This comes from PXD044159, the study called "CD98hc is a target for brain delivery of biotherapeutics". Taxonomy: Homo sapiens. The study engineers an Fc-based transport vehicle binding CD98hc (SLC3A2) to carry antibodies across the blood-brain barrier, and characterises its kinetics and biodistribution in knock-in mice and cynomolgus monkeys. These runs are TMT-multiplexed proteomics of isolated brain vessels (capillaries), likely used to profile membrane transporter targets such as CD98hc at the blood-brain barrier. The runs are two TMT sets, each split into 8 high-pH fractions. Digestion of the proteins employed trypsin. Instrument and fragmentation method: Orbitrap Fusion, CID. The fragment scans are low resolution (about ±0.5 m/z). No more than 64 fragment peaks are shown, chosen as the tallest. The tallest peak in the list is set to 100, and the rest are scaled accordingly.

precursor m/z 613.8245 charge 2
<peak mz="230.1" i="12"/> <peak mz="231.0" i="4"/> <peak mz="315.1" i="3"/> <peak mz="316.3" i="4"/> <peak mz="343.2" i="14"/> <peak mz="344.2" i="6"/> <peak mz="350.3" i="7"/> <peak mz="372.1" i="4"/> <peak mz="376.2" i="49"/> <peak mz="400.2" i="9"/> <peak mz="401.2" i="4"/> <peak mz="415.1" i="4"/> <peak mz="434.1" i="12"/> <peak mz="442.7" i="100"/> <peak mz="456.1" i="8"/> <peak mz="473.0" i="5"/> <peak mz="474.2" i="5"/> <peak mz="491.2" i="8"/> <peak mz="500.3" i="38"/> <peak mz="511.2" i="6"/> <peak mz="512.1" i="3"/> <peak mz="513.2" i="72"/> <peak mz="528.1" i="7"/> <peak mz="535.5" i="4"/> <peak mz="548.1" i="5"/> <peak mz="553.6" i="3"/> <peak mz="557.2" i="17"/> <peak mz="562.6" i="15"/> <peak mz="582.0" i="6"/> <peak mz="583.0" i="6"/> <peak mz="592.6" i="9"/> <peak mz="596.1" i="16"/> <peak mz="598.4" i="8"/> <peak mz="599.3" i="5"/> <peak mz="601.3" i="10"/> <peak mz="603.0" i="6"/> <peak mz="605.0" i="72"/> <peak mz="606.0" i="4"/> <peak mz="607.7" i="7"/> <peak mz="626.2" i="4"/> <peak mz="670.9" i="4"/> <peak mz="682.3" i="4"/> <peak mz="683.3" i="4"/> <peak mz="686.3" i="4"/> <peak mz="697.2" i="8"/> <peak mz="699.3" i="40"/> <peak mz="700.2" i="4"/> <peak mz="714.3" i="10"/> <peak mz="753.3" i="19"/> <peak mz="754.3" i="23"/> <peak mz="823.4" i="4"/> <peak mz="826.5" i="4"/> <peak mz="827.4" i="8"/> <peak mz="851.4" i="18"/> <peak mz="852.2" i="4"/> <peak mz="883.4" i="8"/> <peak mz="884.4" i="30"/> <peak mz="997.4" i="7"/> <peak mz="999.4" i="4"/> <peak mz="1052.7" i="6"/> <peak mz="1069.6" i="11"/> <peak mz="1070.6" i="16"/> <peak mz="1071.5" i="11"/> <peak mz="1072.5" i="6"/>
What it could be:
- INDGQWHK(tmt) - 99%
Elemental formula: C52[13C]4H84N15[15N]O15
Precursor error: -5.1 ppm
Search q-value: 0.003
From protein: Laminin subunit alpha-2 (LAMA2, P24043)
Position in protein: 2842-2849
Residues the ladder does not order: none
Peaks accounted for:
- y1, 376.2
- y2, 513.2
- y3, 699.3
- y4, 827.4
- y5, 884.4
- y5++, 442.7
- y6++, 500.3
- y7++, 557.2
- b3, 343.2
- b4, 400.2
- b6, 714.3
- b7, 851.4
- y3-NH3, 682.3
- b5-NH3, 511.2
- b6-NH3, 697.2
- a3, 315.1
- a6, 686.3
- a7, 823.4
- precursor-H2O++, 605.0
- y3 13C, 700.2
- b7 13C, 852.2